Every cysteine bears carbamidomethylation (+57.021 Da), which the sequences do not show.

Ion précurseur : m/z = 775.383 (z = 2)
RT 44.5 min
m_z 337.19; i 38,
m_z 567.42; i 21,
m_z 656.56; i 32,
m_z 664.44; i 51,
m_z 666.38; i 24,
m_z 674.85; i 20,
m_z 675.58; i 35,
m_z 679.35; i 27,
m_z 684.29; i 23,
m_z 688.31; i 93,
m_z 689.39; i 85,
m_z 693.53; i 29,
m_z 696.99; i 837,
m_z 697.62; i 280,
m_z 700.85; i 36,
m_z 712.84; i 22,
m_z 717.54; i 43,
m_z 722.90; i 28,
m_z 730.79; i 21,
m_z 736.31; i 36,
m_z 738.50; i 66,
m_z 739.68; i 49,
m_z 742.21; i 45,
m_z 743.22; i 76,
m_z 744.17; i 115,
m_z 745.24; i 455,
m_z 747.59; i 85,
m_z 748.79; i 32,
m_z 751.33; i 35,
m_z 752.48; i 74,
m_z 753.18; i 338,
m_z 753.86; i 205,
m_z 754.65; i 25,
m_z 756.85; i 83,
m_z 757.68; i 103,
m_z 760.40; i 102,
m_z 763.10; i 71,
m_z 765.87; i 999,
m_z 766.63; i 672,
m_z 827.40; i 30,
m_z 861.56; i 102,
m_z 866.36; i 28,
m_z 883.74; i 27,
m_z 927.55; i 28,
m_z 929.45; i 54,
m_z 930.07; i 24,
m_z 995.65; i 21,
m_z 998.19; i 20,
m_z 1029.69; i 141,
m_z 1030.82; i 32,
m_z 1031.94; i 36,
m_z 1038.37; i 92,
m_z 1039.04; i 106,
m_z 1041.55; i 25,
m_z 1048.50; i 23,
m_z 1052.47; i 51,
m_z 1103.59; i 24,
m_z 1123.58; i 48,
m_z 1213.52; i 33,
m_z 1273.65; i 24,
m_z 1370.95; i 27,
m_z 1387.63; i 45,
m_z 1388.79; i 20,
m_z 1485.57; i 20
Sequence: SILLAWDSSDEASR
Reliability: probable
Alternatives: none close
Formula: C66H104N18O25
Calculated monoisotopic mass: 1548.7420 Da
Intensity explained: 4%
Backbone bonds with an ion: 5 of 13
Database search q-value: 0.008
Neutral mass: 1548.751 Da
Residues whose order the peaks leave open: S1-L4, S9-R14
Ion assignments: 656.56: a_6, 664.44: y_6, 666.38: b_6-18, 684.29: b_6, 751.33: y_7, 866.36: y_8, 1052.47: y_9, 1123.58: y_10

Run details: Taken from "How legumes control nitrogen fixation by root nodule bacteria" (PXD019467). Taxon: Rhizobium johnstonii 3841. The study compares the proteome of Rhizobium leguminosarum bv. viciae 3841 bacteroids isolated from pea root nodules with free-living cells, to support building a core metabolic model of bacteroid metabolism. Unlabelled bacteroids were mixed with 15N-labelled free-living cells in equal protein amounts (three replicates), separated by SDS-PAGE into gel slices, and each slice was analysed by LC-MS/MS. Conditions of this sample: strain: 3841; material: bacterial cells (nodule bacteroids mixed with free-living cells); mix: unlabelled pea nodule bacteroids vs 15N-labelled free-living cells (AMS with succinate). Digestion: trypsin. Which instrument and fragmentation? LTQ Orbitrap and CID. Fragment masses are of low resolution, good to about 0.5 m/z.